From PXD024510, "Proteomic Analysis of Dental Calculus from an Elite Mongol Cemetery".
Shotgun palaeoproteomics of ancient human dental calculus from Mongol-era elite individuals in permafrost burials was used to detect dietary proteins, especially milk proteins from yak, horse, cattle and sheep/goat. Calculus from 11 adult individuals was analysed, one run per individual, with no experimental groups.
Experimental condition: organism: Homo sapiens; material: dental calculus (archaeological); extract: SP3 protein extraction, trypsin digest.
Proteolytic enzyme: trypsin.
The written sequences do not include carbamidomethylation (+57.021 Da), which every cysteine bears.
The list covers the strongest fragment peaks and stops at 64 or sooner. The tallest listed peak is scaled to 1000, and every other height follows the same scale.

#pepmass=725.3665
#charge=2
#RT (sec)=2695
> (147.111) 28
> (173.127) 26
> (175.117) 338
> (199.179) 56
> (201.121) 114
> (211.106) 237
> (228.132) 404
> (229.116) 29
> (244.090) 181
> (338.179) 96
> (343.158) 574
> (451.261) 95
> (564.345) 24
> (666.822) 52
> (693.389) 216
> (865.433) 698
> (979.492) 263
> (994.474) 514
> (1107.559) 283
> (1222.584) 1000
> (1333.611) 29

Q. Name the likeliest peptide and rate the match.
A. VQDLEGDEILYR (confident, 99%)

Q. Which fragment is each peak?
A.
* 1222.584 = y10
* 865.433 = y7
* 343.158 = b3
* 994.474 = y8
* 228.132 = b2
* 175.117 = y1
* 1107.559 = y9
* 211.106 = b2-NH3
* 693.389 = y5
* 244.090 = internal-QD
* 201.121 = internal-DL-CO
* 338.179 = y2
* 451.261 = y3
* 666.822 = y11-H2O++
* 1333.611 = y11-NH3
* 229.116 = internal-DL
* 564.345 = y4

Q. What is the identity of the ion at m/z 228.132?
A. m/z 228.132: b2, the first 2 residues (VQ), charge 1+.

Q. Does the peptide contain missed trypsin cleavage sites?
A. Zero.

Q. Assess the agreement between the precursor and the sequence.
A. The computed m/z is 725.3646; the error is therefore +2.6 ppm.